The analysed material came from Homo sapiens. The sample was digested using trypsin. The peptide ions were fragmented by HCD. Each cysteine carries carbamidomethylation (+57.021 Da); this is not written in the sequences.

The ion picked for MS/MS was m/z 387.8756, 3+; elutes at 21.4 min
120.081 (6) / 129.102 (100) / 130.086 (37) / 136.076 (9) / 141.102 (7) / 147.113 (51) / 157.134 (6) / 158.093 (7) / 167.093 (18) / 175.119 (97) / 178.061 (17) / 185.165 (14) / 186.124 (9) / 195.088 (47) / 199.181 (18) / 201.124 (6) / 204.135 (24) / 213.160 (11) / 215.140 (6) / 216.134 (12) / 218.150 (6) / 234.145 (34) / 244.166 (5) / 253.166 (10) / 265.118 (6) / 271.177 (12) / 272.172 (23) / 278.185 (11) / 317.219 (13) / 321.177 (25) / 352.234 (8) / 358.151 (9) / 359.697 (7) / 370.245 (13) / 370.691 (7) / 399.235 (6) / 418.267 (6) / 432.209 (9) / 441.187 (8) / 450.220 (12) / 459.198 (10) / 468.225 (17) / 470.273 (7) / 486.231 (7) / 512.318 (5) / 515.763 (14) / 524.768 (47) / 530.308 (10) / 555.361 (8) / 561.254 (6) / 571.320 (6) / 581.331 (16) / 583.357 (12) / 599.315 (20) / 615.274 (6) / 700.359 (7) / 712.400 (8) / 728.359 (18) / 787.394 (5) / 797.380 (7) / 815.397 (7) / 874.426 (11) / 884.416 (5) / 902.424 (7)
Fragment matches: 129.102 [y1-H2O]; 130.086 [y1-NH3]; 147.113 [y1]; 199.181 [a2]; 216.134 [y2-H2O]; 234.145 [y2]; 321.177 [y3]; 399.235 [int. LRE]; 432.209 [y4-H2O]; 450.220 [y4]; 468.225 [y8^2+]; 470.273 [int. LREA]; 486.231 [int. REAE]; 512.318 [b4]; 515.763 [y9-H2O^2+]; 524.768 [y9^2+]; 555.361 [a5]; 561.254 [y5-H2O]; 583.357 [b5]; 712.400 [b6]
Rank 1: LLREAEESSK
Match probability: 99%
Close rivals: none in contention
Monoisotopic mass: 1160.6037 Da | Precursor error: +1.1 ppm | Matched intensity: 43%